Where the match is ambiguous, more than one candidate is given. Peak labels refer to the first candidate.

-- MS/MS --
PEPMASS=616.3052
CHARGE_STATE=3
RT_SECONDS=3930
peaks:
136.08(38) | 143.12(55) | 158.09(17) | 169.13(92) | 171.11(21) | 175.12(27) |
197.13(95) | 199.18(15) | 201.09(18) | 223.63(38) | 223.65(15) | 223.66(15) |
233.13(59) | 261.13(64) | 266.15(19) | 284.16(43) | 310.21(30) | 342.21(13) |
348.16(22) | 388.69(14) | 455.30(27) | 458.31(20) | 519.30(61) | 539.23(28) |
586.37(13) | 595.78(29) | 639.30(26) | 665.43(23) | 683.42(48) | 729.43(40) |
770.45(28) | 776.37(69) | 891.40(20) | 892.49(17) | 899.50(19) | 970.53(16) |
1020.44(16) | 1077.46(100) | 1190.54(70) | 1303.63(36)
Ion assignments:
1077.46,y9
197.13,b2-CH4SO
1190.54,y10
776.37,y6
261.13,b2
233.13,a2
143.12,int. LG-CO
284.16,b3-CH4SO
136.08,Imm-Y
1303.63,y11
310.21,int. PVI
595.78,y10 2+
770.45,b7
539.23,y9 2+
175.12,y1
639.30,y5
348.16,b3
171.11,int. LG
891.40,y7
158.09,y1-NH3
1020.44,y8
388.69,y6 2+
First choice: M[Oxidation]LSPVILGEDHYETAR, 99%
Theoretical neutral mass: 1845.8931 Da; Error: +0.4 ppm; Matched intensity: 64%; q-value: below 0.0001; From protein: ATP synthase subunit beta (KK1_007796, A0A151U754); Protein's organism: Cajanus cajan; Neutral mass: 1845.894 Da; Stretches of unproven order: M1-L2, P4-V5, Y12-A15
Further peaks fit a co-eluting peptide: YKEAAELAAESPQGILR (3+), giving y4 458.31, y5 586.37, y6 683.42, y9 970.53

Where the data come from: The sample was sourced from Cajanus cajan. Recorded for this sample: material: leaf. The digestion used trypsin. Data were collected on Q Exactive HF.